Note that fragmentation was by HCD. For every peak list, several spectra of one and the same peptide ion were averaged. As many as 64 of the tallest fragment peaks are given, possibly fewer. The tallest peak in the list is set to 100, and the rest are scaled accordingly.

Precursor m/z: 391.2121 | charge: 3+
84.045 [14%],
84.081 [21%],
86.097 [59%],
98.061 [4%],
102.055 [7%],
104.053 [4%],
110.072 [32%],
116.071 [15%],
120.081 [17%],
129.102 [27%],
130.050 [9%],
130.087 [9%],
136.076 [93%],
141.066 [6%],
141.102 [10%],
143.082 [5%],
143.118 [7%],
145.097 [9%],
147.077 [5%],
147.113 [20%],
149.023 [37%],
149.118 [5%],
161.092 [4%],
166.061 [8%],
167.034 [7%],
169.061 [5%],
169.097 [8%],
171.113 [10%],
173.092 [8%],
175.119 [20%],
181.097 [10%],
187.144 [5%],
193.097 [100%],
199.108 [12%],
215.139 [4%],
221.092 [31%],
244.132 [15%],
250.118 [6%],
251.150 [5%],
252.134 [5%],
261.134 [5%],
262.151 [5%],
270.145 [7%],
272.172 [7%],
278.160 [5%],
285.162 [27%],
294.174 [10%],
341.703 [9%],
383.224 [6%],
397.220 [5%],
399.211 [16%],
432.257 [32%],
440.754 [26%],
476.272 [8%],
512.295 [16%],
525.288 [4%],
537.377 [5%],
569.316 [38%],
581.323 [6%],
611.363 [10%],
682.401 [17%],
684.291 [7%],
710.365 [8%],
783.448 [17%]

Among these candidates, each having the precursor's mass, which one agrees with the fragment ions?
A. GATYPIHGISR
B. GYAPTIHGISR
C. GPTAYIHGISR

Select B (GYAPTIHGISR). Number of matched b and y ions: 8 for A, 11 for B and 8 for C.

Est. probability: 99%
Interpreted peaks: [(86.097, "immonium L/I"), (110.072, "immonium H"), (136.076, "immonium Y"), (141.102, "internal AP-CO"), (143.118, "internal GI-CO"), (169.097, "internal AP"), (171.113, "internal GI"), (175.119, "y1+"), (181.097, "internal PT-H2O"), (187.144, "internal TI-CO"), (193.097, "a2+"), (199.108, "internal PT"), (215.139, "internal TI"), (221.092, "b2+"), (251.150, "internal IH"), (252.134, "internal APT-H2O"), (262.151, "y2+"), (270.145, "internal APT"), (285.162, "y5++"), (294.174, "y8+++"), (341.703, "y6++"), (383.224, "y7-H2O++"), (432.257, "y4+"), (440.754, "y8++"), (476.272, "y9++"), (569.316, "y5+"), (682.401, "y6+"), (783.448, "y7+")]